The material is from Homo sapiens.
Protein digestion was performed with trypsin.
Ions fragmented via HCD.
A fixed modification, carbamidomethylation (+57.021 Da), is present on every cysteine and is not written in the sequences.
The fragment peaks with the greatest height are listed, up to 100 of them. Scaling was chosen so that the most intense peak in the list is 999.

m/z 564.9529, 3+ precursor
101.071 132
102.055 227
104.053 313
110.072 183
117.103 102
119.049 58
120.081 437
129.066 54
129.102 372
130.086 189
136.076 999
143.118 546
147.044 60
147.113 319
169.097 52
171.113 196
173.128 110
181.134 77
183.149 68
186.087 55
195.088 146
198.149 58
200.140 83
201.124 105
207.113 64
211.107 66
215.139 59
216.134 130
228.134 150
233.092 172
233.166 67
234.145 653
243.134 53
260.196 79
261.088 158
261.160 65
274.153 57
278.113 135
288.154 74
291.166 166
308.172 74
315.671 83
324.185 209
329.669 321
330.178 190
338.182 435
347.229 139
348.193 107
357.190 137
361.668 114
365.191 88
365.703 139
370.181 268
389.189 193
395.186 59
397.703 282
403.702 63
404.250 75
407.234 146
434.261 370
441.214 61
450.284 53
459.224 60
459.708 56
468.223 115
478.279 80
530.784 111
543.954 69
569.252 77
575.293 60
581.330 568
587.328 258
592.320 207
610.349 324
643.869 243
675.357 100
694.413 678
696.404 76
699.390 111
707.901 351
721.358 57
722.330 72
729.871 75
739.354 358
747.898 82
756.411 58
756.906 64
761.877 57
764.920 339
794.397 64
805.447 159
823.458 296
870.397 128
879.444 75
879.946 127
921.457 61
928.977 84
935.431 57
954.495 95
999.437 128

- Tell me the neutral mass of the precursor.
  1691.837 Da, found by subtracting 1.00728 from the m/z and multiplying the difference by 3.

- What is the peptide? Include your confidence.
  #1 GLGHINM[Oxidation]MELFSISK (0.99)

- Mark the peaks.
  y6 (694.413); y2 (234.145); y5 (581.330); a2 (143.118); Imm-F (120.081); y1-H2O (129.102); y4 (434.261); b7 (739.354); y1 (147.113); Imm-M (104.053); y7 (823.458); b7++ (370.181); Imm-E (102.055); b6 (592.320); b2 (171.113); y1-NH3 (130.086); Imm-H (110.072); y5++ (291.166); y7-H2O (805.447); internal ME (261.088); b3 (228.134); internal GH (195.088); y3 (347.229); y2-H2O (216.134); b8 (870.397); b9 (999.437); b7-NH3++ (361.668); internal SI-CO (173.128); internal LFS (348.193); internal SI (201.124); b7-CH4SO (675.357); y8 (954.495); b4 (365.191); a3 (200.140); b5 (478.279); y13-CH4SO++ (729.871); internal SIS (288.154); internal LGH (308.172); b7-NH3 (722.330); internal LF-CO (233.166); internal LF (261.160); b6-NH3 (575.293); internal EL-CO (215.139); y13++ (761.877); a5 (450.284); internal EL (243.134)

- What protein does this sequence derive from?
  Phosphoenolpyruvate carboxykinase, cytosolic [GTP] (PCK1, P35558), residues 568 to 582.

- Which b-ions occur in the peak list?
  b2, b3, b4, b5, b6, b7, b8 and b9.

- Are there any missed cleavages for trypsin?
  No site was missed.